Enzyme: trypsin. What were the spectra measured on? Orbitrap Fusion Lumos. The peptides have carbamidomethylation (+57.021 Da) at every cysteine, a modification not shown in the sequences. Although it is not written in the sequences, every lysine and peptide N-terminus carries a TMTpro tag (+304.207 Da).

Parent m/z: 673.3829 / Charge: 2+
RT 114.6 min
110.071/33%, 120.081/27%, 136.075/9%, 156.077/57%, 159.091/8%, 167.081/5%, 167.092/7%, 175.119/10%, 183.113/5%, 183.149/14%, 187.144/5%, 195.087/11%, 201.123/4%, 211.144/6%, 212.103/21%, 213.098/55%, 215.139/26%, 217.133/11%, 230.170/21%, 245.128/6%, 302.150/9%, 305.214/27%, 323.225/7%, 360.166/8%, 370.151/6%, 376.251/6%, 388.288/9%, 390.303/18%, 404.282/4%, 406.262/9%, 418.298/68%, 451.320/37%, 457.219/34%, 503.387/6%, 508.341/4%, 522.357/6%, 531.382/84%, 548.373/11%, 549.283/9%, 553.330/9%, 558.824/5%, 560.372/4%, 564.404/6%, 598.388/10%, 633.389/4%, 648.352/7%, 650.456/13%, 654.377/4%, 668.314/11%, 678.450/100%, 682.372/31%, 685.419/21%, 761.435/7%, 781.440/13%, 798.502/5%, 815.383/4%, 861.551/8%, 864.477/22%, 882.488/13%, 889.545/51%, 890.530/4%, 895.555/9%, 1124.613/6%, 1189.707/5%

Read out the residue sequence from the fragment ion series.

A neutral mass of 1344.751 Da follows from the precursor at m/z 673.3829 with charge 2+.

Reading from the C-terminal end, the y series starts at water plus a proton (19.018):
y1 156.077: +137.059 = H
y2 213.098: +57.021 = G
y3 360.166: +147.068 = F
y4 457.219: +97.053 = P
y6 668.314: +211.095 = a gap consistent with N + P
y7 815.383: +147.069 = F
From the final y ion to the whole peptide (MH+): 530.38 = tentatively L/I + L/I, after taking off the terminal +304.21

b series, N-terminal end first, starting from the mass of a proton (1.007):
b1 418.298: +417.291 = L/I with the terminal +304.21
b2 531.382: +113.084 = L/I
b3 678.450: +147.068 = F
b5 889.545: +211.095 = a gap consistent with N + P

Sequence with mass gaps: LLF[gap 211.095]PFGH. Mass does not tell L from I, so L stands for either.

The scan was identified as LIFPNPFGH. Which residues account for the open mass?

- PN: calculated 211.096, observed 211.095
Whole peptide: calculated 1344.751 Da, measured 1344.751.

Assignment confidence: 0.99
Peak assignments:
y1: 156.08
y2: 213.10
y3: 360.17
y4: 457.22
y6: 668.31
y7: 815.38
b1: 418.30
b2: 531.38
b3: 678.45
b5: 889.55
y2-18: 195.09
a1: 390.30
a2: 503.39
a3: 650.46
a5: 861.55
int. PN: 212.10
int. FP-28: 217.13
int. FP: 245.13
int. PFG: 302.15
imm. H: 110.07
imm. F: 120.08
cleaved tag: 305.21